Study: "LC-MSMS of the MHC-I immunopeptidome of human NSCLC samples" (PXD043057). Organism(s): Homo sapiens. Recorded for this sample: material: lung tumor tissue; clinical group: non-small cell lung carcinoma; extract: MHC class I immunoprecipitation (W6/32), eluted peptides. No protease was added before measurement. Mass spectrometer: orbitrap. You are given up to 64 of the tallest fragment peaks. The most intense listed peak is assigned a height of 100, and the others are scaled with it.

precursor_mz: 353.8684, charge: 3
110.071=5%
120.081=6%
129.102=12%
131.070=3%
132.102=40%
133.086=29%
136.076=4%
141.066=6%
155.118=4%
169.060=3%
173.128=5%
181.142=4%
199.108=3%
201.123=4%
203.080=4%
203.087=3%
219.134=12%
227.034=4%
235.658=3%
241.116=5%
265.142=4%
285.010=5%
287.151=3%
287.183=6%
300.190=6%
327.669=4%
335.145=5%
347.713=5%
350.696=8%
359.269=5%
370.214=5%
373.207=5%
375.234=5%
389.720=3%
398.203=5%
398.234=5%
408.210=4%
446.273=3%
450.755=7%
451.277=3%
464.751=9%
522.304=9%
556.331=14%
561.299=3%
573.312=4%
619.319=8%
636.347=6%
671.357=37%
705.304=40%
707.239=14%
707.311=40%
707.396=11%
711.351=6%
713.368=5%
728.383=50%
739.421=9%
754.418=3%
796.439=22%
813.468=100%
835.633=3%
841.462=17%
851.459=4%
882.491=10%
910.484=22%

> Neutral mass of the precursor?
1058.583 Da, i.e. (m/z − 1.00728) × 3.

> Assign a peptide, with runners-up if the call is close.
RRKDDGISL (0.99)

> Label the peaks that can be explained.
y1 132.102
y2-H2O 201.123
y2 219.134
b5-NH3++ 327.669
b8++ 464.751
b4 556.331
b5 671.357
b6-NH3 711.351
b6 728.383
a7 813.468
b7 841.462
b8-H2O 910.484

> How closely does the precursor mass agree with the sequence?
The calculated m/z equals 353.8684; accordingly, the error equals +0.1 ppm.